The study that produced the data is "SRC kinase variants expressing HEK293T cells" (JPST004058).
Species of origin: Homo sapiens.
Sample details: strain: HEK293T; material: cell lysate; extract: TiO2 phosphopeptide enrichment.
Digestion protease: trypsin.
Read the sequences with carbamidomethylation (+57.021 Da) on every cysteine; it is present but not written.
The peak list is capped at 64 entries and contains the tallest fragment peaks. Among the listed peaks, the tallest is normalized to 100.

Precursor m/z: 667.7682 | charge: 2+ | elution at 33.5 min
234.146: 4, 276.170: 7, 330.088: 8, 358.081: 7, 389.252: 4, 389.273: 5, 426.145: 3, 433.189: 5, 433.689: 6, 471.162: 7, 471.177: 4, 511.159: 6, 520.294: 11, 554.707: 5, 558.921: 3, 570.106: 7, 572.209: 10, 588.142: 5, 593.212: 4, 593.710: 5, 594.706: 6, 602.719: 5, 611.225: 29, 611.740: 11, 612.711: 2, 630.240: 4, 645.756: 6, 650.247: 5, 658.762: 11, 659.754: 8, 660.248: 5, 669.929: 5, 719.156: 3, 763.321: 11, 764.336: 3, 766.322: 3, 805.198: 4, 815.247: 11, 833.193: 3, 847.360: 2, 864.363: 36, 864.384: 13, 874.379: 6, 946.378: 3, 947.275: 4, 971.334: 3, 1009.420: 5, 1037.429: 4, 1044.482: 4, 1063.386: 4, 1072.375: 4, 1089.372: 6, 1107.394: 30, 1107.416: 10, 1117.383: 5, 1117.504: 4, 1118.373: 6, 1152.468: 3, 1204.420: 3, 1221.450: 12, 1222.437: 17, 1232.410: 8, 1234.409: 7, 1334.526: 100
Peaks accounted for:
276.170	y2+
389.252	y3+
520.294	y4+
763.321	y5+
864.363	y6+
1107.394	y7+
1221.450	y8+
611.225	y8++
471.162	b3+
572.209	b4+
815.247	b5+
1089.372	y7-H2O+
1204.420	y8-NH3+
602.719	y8-NH3++
658.762	precursor-H2O++
1334.526	precursor+
719.156	Y[+79.9663]TY[+79.9663]M internal
Potential peptides:
#1 INY[+79.9663]TY[+79.9663]MLTR | 99%
Share of listed intensity explained: 54% | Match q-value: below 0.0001 | Protein: NF-kappa-B-repressing factor (NKRF, O15226) | Species: Homo sapiens | Order taken from the database: T8-R9